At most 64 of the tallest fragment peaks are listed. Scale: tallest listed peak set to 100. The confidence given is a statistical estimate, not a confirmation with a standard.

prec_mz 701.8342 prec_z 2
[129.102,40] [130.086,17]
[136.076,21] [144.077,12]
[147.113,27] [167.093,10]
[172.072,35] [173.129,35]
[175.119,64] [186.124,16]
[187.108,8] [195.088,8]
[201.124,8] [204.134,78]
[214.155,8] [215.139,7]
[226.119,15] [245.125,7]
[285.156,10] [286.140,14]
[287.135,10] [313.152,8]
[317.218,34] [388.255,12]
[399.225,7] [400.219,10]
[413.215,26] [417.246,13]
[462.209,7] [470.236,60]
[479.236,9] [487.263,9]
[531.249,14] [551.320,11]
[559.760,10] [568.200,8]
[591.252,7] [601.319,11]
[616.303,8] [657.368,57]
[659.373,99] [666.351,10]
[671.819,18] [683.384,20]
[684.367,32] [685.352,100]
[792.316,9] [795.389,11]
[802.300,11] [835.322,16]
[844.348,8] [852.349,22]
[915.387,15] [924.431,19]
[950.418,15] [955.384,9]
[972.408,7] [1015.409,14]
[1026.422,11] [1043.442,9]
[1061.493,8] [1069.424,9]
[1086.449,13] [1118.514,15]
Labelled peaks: y1-H2O at 129.102; y1-NH3 at 130.086; imm(Y) at 136.076; a1 at 144.077; y1 at 147.113; b1 at 172.072; y2-H2O at 186.124; y2-NH3 at 187.108; y2 at 204.134; b2 at 285.156; y3 at 317.218; y4 at 388.255; b4-NH3 at 462.209; b4 at 479.236; y9 2+ at 531.249; y5 at 551.320; y10 2+ at 559.760; b5-NH3 at 591.252; y11 2+ at 616.303; y6 at 666.351; y7 at 795.389; b7-NH3 at 835.322; b7 at 852.349; y8 at 924.431; b8 at 1015.409; y9 at 1061.493; b9-NH3 at 1069.424; b9 at 1086.449; y10 at 1118.514
Peptide call: [Carbamyl]-QLGHEEDYALGK
Conf.: secure, 99%
Modifications: carbamylation on the N-terminus
Calculated mass: 1401.6525 Da
Precursor error: +1.0 ppm
Matched intensity: 40%
Backbone bonds with an ion: 11 of 11
Order not fixed by the main ion series: none

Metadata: This one is from Homo sapiens. Conditions of this sample: clinical group: histologically normal; time: adult; material: monocytes; extract: basic reversed-phase peptide fractionation; method: basic reversed-phase fractionation, LTQ Orbitrap Elite; fraction: 13. The protease used was trypsin. Which fragmentation method? HCD.